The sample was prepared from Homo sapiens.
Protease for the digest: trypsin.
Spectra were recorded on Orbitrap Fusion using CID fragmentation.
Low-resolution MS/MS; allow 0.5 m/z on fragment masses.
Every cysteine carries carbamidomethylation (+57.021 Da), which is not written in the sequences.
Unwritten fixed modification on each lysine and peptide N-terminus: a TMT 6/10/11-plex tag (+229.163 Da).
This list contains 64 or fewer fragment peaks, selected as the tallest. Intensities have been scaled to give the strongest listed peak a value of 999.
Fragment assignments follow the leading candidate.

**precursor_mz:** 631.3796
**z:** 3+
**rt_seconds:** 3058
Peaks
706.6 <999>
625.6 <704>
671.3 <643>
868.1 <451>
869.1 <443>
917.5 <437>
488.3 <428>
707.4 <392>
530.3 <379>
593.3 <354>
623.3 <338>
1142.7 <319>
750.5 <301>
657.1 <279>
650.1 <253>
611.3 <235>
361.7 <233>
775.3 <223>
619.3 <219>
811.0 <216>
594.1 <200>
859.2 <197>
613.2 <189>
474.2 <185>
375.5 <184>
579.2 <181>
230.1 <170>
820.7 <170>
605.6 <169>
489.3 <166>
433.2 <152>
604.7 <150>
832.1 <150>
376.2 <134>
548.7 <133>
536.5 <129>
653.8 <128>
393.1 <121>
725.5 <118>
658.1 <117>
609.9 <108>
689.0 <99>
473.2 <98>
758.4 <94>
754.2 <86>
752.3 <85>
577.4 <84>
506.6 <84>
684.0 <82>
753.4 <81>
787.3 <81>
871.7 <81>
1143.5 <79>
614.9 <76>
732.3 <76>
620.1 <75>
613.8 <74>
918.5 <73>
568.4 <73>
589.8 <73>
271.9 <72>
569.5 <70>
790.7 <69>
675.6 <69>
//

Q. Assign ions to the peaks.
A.
mz,ion
917.5,y8
1142.7,y10 +PQ
393.1,b1 +Y
488.3,b4²⁺ +KPQ
593.3,b6²⁺ +PL
650.1,b7²⁺ +I
811.0,b10²⁺ +NHA
750.5,b2 or y11²⁺
625.6,precursor-H2O³⁺
918.5,y8+i
1143.5,y10+i

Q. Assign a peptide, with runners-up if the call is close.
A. YKPQPLINHAPR
Confidence in the match: very strong, 99%

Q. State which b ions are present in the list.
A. b1, b4, b6, b7 and b10.

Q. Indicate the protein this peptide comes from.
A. Cyclin-dependent kinase 17 (CDK17, Q00537), residues 430 to 441.